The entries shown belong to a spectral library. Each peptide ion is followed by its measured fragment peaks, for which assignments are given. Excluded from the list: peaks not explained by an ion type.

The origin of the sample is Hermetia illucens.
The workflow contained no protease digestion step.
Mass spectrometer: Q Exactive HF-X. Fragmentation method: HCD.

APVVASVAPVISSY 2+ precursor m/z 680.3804
131.082 3 int(AS-CO)
136.076 56 immonium Y
141.102 15 a2
143.118 3 int(VA-CO)
147.077 16 int(SS-CO)
157.061 4 int(SS-H2O)
159.077 4 int(AS)
169.097 33 b2
169.133 29 int(PV-CO)
171.113 4 int(VA)
173.129 4 int(IS-CO)
175.071 39 int(SS)
182.081 100 y1
183.112 10 int(IS-H2O)
197.129 41 int(PV)
201.124 9 int(IS)
240.135 5 int(VAS-H2O)
240.173 3 a3
250.156 3 b3-H2O
251.103 19 y2-H2O
258.146 5 int(VAS)
268.166 28 b3
269.113 79 y2
296.196 25 int(PVV)
310.212 14 int(PVI)
329.183 8 int(ASVA)
338.136 12 y3-H2O
339.240 11 a4
356.144 14 y3
367.233 35 b4
381.250 9 int(APVI)
438.271 21 b5
454.266 10 int(PVVAS)
469.226 3 y4
507.291 19 b6-H2O
525.303 14 b6
553.332 6 int(PVVASV)
606.361 37 b7-H2O
624.374 23 b7
665.357 8 y6
677.397 26 b8-H2O
695.410 55 b8
774.445 3 b9-H2O
792.459 4 b9
873.517 6 b10-H2O
891.527 24 b10
Confidence in the match: secure, 99%

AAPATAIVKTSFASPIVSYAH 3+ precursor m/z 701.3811
156.077 100 y1
159.077 6 int(AS)
169.098 50 int(AP)
173.093 14 int(AT)
183.149 47 int(PI-CO)
187.108 21 int(VS)
207.113 11 int(SF-CO)
209.104 7 y2-H2O
211.144 26 int(PI)
226.119 14 int(ATA-H2O)
227.114 41 y2
228.170 12 int(VK)
235.108 7 int(SF)
240.135 19 b3
244.131 6 int(ATA)
252.135 20 int(PAT-H2O)
268.164 7 int(TAI-H2O)
270.146 29 int(PAT)
283.178 7 a4
286.175 19 int(TAI)
310.214 15 int(PIV)
311.173 10 b4
329.219 7 int(VKT)
341.182 41 int(APAT)
357.213 8 int(ATAI)
385.245 8 int(TAIV)
390.173 19 y3
393.711 49 y7++
397.245 9 int(SPIV)
454.268 43 b10-NH3++
465.249 9 b6-H2O
477.209 54 y4
483.256 7 b6
553.336 27 int(PATAIV)
576.279 63 y5
631.350 11 int(PIVSYA)
689.363 24 y6
704.367 15 y13++
786.415 76 y7
810.444 10 y15++
855.448 6 y8-H2O
873.444 32 y8
887.490 8 y17-H2O++
896.487 9 y17++
932.011 8 y18++
944.487 20 y9
980.524 9 y19++
1091.562 8 y10
1092.556 9 y10 iso1
1178.579 17 y11
1279.624 21 y12
Confidence in the match: secure, 99%

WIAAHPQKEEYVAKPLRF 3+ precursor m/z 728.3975
159.092 37 immonium W
200.142 20 int(AK)
209.104 8 int(AH)
226.119 12 int(PQ)
235.118 8 int(HP)
272.176 100 a2
280.140 26 int(AAH)
300.171 28 b2
354.213 4 int(PQK)
371.206 17 b3
415.767 5 y7++
442.245 5 b4
483.258 5 int(PQKE)
497.299 7 y8++
515.297 7 y4-NH3
532.325 76 y4
551.311 13 a5
579.306 18 b5
612.300 5 int(PQKEE)
628.681 9 y16+++
660.420 28 y5
677.335 4 b11++
690.391 9 y11++
714.428 5 y6-NH3
722.725 13 parent-NH3+++
731.457 73 y6
775.367 9 int(PQKEEY)
794.428 5 y13-NH3++
802.943 58 y13++
830.527 30 y7
862.473 14 y14-H2O++
871.474 14 y14++
906.990 6 y15++
933.499 5 y16-H2O++
942.514 52 y16++
993.594 17 y8
999.057 12 y17++
1122.637 11 y9
1190.596 6 b10
1251.680 14 y10
1379.770 8 y11
1604.880 22 y13
Confidence in the match: secure, 99%